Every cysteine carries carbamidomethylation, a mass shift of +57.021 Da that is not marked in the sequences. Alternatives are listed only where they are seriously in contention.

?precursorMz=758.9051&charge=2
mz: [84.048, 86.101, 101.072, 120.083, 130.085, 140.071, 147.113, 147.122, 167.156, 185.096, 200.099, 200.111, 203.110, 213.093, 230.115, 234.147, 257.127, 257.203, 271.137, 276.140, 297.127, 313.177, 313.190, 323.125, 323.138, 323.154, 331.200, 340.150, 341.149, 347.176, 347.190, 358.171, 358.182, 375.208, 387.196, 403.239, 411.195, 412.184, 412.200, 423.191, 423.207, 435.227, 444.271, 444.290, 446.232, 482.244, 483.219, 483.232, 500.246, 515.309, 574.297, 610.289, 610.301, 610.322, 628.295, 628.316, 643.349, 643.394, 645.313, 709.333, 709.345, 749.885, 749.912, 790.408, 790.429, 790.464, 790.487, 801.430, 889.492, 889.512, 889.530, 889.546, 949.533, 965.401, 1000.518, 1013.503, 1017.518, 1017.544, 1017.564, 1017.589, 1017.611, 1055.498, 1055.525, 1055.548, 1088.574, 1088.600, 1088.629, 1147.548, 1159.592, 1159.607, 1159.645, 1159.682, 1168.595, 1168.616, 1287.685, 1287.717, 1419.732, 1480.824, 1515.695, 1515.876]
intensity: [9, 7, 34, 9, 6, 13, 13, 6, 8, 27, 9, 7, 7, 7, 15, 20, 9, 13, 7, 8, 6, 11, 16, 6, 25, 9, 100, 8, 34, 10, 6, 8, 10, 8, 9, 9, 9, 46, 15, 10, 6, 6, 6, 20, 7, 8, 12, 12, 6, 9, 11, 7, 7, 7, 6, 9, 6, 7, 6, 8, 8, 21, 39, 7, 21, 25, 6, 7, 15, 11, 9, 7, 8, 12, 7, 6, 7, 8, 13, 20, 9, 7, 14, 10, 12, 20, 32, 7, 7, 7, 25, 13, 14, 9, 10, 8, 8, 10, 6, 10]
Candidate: QTQAAQVFQALPSK 99%
Calculated monoisotopic mass: 1515.8045 Da
Explained intensity: 41%
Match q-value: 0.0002
Observed mass: 1515.796 Da
Labelled peaks: 101.072 -> a1; 120.083 -> imm F; 130.085 -> y1-NH3; 147.113 -> y1; 230.115 -> b2; 234.147 -> y2; 313.190 -> y3-H2O; 331.200 -> y3; 341.149 -> b3-NH3; 358.171 -> b3; 411.195 -> b4-H2O; 412.184 -> b4-NH3; 444.290 -> y4; 482.244 -> b5-H2O; 483.219 -> b5-NH3; 500.246 -> b5; 515.309 -> y5; 610.289 -> b6-H2O; 628.295 -> b6; 749.912 -> precursor-H2O++; 889.512 -> y8; 1017.564 -> y9; 1055.525 -> b10-H2O; 1088.600 -> y10; 1159.645 -> y11; 1168.616 -> b11-H2O; 1287.717 -> y12

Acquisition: The sample derives from Streptomyces globisporus. Experimental condition: material: mycelium; setting: rhizosphere isolate of wild medicinal plants; medium: ISP-4 broth; time: 3 days growth; extract: intracellular proteins, tryptic digest. Digestion protease: trypsin. Acquisition instrument: TripleTOF 5600.